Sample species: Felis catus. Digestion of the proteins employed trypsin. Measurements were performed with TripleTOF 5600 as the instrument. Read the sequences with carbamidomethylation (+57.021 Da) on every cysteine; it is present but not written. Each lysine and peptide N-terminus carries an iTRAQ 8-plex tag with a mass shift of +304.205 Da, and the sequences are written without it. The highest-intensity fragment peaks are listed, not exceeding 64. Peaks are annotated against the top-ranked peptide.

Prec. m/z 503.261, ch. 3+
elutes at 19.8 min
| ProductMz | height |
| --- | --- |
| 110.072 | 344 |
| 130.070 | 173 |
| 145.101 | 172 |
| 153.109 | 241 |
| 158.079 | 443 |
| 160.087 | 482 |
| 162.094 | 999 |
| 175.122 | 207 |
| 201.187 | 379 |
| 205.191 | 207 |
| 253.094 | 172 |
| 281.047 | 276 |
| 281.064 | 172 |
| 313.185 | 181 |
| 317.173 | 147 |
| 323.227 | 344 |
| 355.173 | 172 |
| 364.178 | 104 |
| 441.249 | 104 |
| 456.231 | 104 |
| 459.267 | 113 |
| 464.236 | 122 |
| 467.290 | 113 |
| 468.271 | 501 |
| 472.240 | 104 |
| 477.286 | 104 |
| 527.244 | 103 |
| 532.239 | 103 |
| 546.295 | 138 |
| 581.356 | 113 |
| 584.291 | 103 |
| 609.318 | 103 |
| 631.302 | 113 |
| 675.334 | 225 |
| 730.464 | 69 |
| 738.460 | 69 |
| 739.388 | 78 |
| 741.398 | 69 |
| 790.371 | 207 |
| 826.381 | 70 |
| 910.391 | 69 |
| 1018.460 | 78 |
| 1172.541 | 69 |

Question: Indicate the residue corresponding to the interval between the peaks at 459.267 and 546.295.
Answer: That is a gap of 87.028, so it matches serine (S) (residue mass 87.032).

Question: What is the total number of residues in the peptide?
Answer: Length: 10 residues.

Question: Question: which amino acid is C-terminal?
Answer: Arginine, i.e. R.

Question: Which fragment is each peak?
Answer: 468.271 -> b1, 110.072 -> H immonium, 675.334 -> y6, 175.122 -> y1, 790.371 -> y7, 546.295 -> y5, 459.267 -> y4, 581.356 -> b2, 910.391 -> y8-NH3

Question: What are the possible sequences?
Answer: YLHDESGLNR
Confidence: 99%